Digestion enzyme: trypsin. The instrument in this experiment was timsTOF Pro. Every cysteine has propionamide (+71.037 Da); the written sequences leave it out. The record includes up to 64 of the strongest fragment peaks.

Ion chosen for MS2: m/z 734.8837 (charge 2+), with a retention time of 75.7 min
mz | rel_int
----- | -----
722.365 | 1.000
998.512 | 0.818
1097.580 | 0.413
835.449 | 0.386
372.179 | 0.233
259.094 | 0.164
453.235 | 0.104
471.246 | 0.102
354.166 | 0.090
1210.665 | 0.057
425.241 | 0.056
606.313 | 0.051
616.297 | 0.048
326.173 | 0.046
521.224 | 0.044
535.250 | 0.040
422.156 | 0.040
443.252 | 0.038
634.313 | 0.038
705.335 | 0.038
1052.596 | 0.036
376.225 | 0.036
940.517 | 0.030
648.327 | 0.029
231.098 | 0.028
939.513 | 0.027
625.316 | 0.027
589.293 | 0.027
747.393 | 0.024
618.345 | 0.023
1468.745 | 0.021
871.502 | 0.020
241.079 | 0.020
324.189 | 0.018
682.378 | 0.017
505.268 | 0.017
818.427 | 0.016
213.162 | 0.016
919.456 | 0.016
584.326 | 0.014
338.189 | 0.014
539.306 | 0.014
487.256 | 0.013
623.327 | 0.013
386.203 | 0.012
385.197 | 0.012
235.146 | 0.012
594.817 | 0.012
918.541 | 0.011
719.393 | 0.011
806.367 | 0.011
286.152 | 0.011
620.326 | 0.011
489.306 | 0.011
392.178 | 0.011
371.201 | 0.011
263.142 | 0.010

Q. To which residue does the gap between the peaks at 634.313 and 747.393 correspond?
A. The peaks are 113.080 apart, matching leucine or isoleucine (L/I) with residue mass 113.084.

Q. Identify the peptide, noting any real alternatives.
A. EEIVYLPCIYR
Conf.: almost certain

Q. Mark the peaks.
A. 213.162 = int. IV; 231.098 = a2; 241.079 = b2-H2O; 259.094 = b2; 354.166 = b3-H2O; 372.179 = b3; 376.225 = int. IVY; 443.252 = a4; 453.235 = b4-H2O; 471.246 = b4; 489.306 = int. IVYL; 505.268 = int. EIVY; 606.313 = a5; 616.297 = b5-H2O; 625.316 = y4; 634.313 = b5; 705.335 = y5-NH3; 719.393 = a6; 722.365 = y5; 747.393 = b6; 818.427 = y6-NH3; 835.449 = y6; 998.512 = y7; 1097.580 = y8; 1210.665 = y9; 1468.745 = precursor

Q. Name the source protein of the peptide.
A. Methanethiol oxidase (SELENBP1, Q13228), residues 24 to 34.